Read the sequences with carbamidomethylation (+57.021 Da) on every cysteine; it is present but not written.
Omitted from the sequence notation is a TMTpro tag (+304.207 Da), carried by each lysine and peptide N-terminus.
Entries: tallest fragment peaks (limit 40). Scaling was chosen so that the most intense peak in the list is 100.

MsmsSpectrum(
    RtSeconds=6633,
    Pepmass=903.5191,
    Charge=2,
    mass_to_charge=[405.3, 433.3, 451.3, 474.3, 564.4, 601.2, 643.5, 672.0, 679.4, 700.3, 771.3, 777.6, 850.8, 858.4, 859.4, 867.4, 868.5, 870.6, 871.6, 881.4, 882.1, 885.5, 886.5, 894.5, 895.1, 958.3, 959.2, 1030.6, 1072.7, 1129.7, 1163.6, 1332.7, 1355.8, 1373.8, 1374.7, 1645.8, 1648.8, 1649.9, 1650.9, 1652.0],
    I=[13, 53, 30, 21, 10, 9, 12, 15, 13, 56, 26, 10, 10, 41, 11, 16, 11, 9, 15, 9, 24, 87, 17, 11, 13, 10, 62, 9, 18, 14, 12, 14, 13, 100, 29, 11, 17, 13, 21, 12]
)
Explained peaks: a1 = 405.3; b1 = 433.3; y4 = 474.3; b3 = 643.5; p-H2O(2+) = 894.5; y11 = 1163.6; b10 = 1332.7; y13-H2O = 1355.8; y13 = 1373.8; y13+i = 1374.7
Proposed peptides:
1) QPLTATTLSDVLSR (confidence 60%)
Measured neutral mass: 1805.024 Da

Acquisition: Source organism: Homo sapiens. The study asks which host proteins associate with Zika virus subgenomic flaviviral RNA (sfRNA) during infection. HEK293 cells expressing a BoxB-tagged sfRNA or a control RNA motif together with the BASU biotin ligase were infected with Zika virus or mock-infected, and biotinylated proteins were captured on streptavidin and quantified by isobaric-labelled LC-MS/MS. Sample details: strain: HEK293; material: streptavidin pulldown of cell lysate; extract: biotinylated proteins (BASU proximity labelling, streptavidin enrichment); mixed conditions: ZIKV sfRNA-BoxB or control RNA motif, Zika virus or mock infection. Digested with trypsin. The peptide ions were fragmented by CID; the mass spectrometer was Q Exactive HF. Fragment m/z values are accurate only to about 0.5.